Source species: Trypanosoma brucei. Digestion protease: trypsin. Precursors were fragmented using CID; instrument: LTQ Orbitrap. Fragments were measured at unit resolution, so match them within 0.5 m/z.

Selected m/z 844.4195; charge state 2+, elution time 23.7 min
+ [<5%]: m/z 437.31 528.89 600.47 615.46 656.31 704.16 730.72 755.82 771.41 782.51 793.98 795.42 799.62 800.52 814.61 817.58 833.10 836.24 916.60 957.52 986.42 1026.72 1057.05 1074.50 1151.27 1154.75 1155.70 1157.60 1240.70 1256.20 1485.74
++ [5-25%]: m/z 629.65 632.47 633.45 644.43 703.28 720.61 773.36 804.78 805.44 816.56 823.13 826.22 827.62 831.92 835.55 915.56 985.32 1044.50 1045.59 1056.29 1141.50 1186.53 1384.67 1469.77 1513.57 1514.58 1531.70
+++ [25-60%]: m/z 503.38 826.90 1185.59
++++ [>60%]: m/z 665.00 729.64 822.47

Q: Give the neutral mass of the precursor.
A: Taking the proton mass 1.00728 off the m/z and then multiplying by 2 gives 1686.824 Da.

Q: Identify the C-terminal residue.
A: It is arginine (R).

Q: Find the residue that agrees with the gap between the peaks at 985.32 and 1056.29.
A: Observed 70.97, residue mass 71.04, matched to alanine (A).

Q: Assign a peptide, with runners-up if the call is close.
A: TEEAGREVLAEAQER, almost certain

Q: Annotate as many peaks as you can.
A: 665.00: y12++ | 729.64: y13++ | 1185.59: b11 | 503.38: y4 | 1044.50: y9 | 720.61: y13-H2O++ | 816.56: y7 | 1186.53: b11 iso1 | 985.32: b9 | 703.28: y6 | 1513.57: b14 | 1514.58: b14 iso1 | 835.55: parent-H2O++ | 915.56: y8 | 1056.29: b10 | 1384.67: b13 | 773.36: b7 | 632.47: y5 | 644.43: b6 | 1045.59: y9 iso1 | 957.52: a9 | 916.60: y8 iso1 | 793.98: y14++ | 1240.70: y11-NH3 | 1157.60: a11 | 704.16: y6 iso1 | 1485.74: a14 | 986.42: b9 iso1 | 817.58: y7 iso1

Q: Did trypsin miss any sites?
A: After R6; 1 in total.

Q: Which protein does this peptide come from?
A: Histone chaperone RTT106/FACT complex subunit SPT16-like middle domain-containing protein (Tb10.61.2370, Q388G3), residues 136 to 150.